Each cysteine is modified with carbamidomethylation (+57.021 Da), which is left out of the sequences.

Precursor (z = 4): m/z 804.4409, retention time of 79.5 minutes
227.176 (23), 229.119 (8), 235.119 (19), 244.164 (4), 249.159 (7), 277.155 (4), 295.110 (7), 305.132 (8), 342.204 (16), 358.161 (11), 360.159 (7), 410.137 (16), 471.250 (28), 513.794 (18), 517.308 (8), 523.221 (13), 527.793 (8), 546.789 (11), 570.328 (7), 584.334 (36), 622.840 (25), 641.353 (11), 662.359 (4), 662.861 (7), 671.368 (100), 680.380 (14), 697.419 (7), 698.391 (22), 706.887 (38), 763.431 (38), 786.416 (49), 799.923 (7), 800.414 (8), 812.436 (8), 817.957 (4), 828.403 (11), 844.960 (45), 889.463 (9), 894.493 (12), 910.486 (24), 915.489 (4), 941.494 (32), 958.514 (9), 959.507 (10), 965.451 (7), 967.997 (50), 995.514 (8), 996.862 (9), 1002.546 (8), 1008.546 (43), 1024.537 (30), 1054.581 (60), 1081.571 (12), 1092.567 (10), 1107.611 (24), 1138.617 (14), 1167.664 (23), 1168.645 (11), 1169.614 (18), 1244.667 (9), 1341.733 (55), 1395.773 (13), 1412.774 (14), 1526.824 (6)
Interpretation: LLDEIKDNLLLDMYIAPHVNTLYTQIR
ID confidence: very likely
Alternatives: none found
Chemical formula: C146H236N36O43S | Precursor mass error: +7.4 ppm | Explained intensity: 78% | Bond coverage: 19 of 26 | From protein: PCI domain-containing protein (PSYICH_LOCUS722, A0A9P0CFV2) | Location: 333-359 | Stretches of unproven order: K6-N8, T21-L22, T24-R27
Assignments: 671.368 -> y11^2, 1054.581 -> b9, 1341.733 -> y11, 967.997 -> y16^2, 844.960 -> y14^2, 1008.546 -> y8, 706.887 -> y12^2, 763.431 -> y13^2, 584.334 -> b5, 941.494 -> b8, 1024.537 -> y17^2, 471.250 -> b4, 622.840 -> y10^2, 910.486 -> y15^2, 1107.611 -> y9, 1167.664 -> b10, 227.176 -> b2, 698.391 -> b12^2, 235.119 -> internal-PH, 410.137 -> internal-DMY, 342.204 -> b3, 680.380 -> y5, 1412.774 -> y12, 1395.773 -> b12, 523.221 -> internal-LDMY, 894.493 -> y7, 358.161 -> internal-LDE, 958.514 -> y24^3, 1244.667 -> y10, 996.862 -> y25^3, 517.308 -> y4, 527.793 -> b9^2, 229.119 -> internal-LD, 799.923 -> precursor-H2O^4, 662.861 -> y11-NH3^2, 249.159 -> internal-YI-CO, 360.159 -> internal-LDM, 295.110 -> internal-MY, 1526.824 -> b13, 277.155 -> internal-YI, 662.359 -> y5-H2O, 915.489 -> y23^3

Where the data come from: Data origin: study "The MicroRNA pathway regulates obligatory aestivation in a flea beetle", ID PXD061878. The sample analysed here came from Psylliodes chrysocephalus. Sample details: material: whole body, adult females (pool of 4). The digesting enzyme was trypsin. Fragmentation was carried out by HCD, with Q Exactive as the instrument.